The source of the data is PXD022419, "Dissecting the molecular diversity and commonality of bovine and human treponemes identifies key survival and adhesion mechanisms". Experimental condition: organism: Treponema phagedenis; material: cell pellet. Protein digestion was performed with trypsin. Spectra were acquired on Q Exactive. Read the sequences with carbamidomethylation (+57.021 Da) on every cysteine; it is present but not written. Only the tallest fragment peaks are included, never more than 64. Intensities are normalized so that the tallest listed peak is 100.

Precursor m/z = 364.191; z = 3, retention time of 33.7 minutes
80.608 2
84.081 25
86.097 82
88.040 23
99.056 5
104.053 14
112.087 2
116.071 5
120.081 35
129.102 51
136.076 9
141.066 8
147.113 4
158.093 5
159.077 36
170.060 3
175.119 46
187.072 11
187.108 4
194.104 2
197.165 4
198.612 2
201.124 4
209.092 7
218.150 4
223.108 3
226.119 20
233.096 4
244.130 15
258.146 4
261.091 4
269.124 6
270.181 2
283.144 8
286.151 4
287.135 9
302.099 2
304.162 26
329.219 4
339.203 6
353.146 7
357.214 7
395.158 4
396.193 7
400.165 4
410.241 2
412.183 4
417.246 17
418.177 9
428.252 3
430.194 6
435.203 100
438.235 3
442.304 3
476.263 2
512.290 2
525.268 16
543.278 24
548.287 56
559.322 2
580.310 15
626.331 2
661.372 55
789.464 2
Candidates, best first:
1. DADKLIMER (99%)
Modified residues: none
Chemical formula: C45H79N13O16S
Backbone bonds with an ion: 7 of 8
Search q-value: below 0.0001
From protein: Isoleucine--tRNA ligase (ileS, A0AAE6ITW3)
Position in protein: 392-400
Stretches of unproven order: D1-A2
Annotated peaks: y3 at 435.203, imm(L/I) at 86.097, y4 at 548.287, y5 at 661.372, y1 at 175.119, a2 at 159.077, y2 at 304.162, imm(K-NH3) at 84.081, b5 at 543.278, a1 at 88.040, b5-H2O at 525.268, internal-DK at 244.130, imm(M) at 104.053, b2 at 187.072, y2-NH3 at 287.135, y3-NH3 at 418.177, internal-DKL at 357.214, b4 at 430.194, y1-NH3 at 158.093, b4-H2O at 412.183, internal-ME at 261.091, y2-H2O at 286.151, internal-ME-CO at 233.096, internal-ADKL at 428.252, y6 at 789.464, imm(R-NH3) at 112.087, b3 at 302.099